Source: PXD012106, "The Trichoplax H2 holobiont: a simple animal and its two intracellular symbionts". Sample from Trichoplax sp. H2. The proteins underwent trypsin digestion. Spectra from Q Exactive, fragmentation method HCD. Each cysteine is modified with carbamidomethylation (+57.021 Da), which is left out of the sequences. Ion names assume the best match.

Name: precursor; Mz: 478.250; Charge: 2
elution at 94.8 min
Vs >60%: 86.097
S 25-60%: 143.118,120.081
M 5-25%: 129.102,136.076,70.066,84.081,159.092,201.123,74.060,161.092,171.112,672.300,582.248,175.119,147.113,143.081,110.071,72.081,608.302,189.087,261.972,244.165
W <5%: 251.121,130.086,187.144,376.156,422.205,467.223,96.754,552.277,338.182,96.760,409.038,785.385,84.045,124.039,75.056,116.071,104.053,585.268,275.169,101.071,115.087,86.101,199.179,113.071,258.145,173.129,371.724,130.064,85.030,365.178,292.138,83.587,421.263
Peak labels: y1 +K 147.11; y2 +Q 275.17; y3 +M(+15.99) 422.21; y4 +Y 585.27; y5 +S 672.30; y6 +I 785.39; b2 +GI 171.11; y1-H2O 129.10; y1-NH3 130.09; y2-NH3 258.15; y5-CH4SO 608.30; a2 143.12; internal IS-CO 173.13; internal IS 201.12; imm(Q-NH3) 84.05; imm(K-NH3) 84.08; imm(L/I) 86.10; imm(Q) 101.07; imm(M) 104.05; imm(Y) 136.08
Leading candidate: GIISYM(+15.99)QK (prob. 0.99)
Molecular formula: C42H70N10O13S
Monoisotopic mass: 954.4845 Da
Bonds covered: 6 of 7
Residues whose order the peaks leave open: G1-I2